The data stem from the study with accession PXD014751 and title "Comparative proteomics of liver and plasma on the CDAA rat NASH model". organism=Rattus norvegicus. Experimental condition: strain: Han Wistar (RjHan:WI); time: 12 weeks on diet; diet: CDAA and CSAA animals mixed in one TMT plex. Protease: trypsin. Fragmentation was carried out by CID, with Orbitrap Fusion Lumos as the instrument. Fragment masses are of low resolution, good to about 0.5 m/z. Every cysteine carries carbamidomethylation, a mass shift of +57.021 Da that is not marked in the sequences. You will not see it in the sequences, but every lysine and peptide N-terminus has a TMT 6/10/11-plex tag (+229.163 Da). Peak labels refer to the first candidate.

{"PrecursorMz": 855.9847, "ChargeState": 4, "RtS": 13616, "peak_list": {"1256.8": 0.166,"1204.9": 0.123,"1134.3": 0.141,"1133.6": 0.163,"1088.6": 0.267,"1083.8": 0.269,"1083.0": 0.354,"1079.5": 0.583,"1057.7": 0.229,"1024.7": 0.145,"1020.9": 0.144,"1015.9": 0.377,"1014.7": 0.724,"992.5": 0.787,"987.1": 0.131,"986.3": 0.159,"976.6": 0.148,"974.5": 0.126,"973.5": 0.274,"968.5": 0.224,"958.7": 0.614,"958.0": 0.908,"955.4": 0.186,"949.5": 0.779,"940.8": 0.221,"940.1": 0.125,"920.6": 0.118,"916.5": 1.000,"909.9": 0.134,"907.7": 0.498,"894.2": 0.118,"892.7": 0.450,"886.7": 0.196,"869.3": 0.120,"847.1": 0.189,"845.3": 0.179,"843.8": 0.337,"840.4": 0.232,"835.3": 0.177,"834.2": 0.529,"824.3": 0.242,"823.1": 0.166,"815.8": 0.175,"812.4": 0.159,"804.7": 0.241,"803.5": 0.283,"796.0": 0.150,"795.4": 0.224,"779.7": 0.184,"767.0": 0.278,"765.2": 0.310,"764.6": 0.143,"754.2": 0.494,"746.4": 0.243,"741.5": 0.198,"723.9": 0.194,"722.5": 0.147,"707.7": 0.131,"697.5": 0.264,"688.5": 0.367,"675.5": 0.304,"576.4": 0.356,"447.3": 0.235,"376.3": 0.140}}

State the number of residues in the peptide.
25 residues long.

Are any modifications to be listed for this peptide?
No modifications to list.

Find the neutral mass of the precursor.
Subtract 1.00728 from the m/z and multiply the result by 4: 3419.910 Da.

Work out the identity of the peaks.
y1 = 376.3, y2 = 447.3, y3 = 576.4, y4 = 675.5, y5 = 746.4, y7 = 976.6, y11++ = 834.2, y12++ = 907.7, y13++ = 958.0, y14++ = 1014.7, y15++ = 1083.0, y16++ = 1133.6, y18+++ = 823.1, b5 = 741.5, b7 = 955.4, b10 = 1256.8, b11++ = 697.5, b12++ = 754.2, b17+++ = 767.0, b20+++ = 892.7, b21+++ = 916.5, b22+++ = 949.5, b23+++ = 992.5, b8-H2O = 1024.7

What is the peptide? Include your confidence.
GLILDDVSLTHLTFGKEFTEAVEAK
Confidence: 0.99

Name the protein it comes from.
Prohibitin 1 (Phb1, P67779), residues 162 to 186; the same sequence is also encoded elsewhere (other genes: 3).